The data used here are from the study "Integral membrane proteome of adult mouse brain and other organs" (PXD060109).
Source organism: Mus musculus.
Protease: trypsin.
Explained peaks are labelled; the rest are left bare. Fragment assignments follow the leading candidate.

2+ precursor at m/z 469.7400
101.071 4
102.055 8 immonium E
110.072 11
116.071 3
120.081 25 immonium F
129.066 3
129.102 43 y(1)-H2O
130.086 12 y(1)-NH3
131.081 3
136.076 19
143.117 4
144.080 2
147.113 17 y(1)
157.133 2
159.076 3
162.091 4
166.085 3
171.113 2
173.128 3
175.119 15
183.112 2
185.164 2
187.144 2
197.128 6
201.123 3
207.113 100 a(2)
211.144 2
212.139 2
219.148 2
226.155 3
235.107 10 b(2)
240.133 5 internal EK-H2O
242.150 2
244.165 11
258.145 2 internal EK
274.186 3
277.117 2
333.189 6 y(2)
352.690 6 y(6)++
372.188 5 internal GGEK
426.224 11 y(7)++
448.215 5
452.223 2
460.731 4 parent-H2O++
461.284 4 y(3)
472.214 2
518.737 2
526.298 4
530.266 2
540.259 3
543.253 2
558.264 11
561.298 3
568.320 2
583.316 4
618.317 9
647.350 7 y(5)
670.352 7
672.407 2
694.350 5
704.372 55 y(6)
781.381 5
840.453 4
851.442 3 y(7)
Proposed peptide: SFGGEKWK, 99%
Modified residues: none
Intensity explained: 62%
Taxon: Mus musculus
Residues the ladder does not order: G4-E5